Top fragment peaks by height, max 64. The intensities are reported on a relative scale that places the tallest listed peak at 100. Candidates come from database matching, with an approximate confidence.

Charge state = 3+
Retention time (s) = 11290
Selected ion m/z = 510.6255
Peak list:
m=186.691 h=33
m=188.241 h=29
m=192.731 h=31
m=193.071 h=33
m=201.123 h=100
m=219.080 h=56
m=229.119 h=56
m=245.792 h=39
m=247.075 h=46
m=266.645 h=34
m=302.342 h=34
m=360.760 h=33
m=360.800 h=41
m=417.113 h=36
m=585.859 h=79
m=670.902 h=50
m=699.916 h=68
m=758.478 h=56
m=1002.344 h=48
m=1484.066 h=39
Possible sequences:
1) MDIADLLKEIIQK [highly likely]
Modified residues: none; Formula: C68H120N16O21S; Monoisotopic mass: 1528.8535 Da; Backbone bonds with an ion: 4 of 12; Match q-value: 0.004; Protein match: Transcription termination/antitermination protein NusA (nusA, Q8KFT2); Protein positions: 42-54; Species: Chlorobaculum tepidum; Neutral mass: 1528.855 Da
Peaks accounted for: y10(2+) = 585.859, y12(2+) = 699.916, y6 = 758.478, a2 = 219.080, b2 = 247.075

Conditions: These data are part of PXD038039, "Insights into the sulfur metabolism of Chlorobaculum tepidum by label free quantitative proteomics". Sampled organism(s): Chlorobaculum tepidum TLS. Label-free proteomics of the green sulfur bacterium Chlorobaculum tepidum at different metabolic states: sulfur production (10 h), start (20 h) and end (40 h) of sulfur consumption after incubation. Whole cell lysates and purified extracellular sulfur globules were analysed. The sample: material: whole cell lysate; time: 40 hours post incubation. Digested with trypsin. The experiment used HCD for fragmentation.